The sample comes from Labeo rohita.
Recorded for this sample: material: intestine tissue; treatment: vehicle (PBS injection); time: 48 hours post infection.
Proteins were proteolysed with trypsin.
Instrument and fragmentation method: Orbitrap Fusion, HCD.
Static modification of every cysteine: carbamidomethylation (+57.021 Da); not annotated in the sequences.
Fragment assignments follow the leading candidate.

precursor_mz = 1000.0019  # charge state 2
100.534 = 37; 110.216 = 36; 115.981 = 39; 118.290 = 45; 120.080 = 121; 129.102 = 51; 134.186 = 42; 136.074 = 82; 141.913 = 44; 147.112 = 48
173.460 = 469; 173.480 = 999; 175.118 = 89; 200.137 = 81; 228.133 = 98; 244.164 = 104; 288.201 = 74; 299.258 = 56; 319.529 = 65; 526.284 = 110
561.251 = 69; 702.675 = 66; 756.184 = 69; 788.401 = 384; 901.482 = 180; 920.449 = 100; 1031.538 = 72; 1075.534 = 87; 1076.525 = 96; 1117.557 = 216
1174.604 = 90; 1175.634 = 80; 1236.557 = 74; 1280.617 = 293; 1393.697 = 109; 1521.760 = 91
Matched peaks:
y1: 175.118
y7: 788.401
y8: 901.482
y10: 1117.557
y11: 1280.617
y12: 1393.697
y13: 1521.760
b2: 228.133
a2: 200.137
imm(Y): 136.074
Likeliest peptide: NLSYQLYSEIPASVQMR 99%
Modifications: none
Explained intensity: 34%
Cleavages seen: 8 of 16
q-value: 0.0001
Measured neutral mass: 1997.989 Da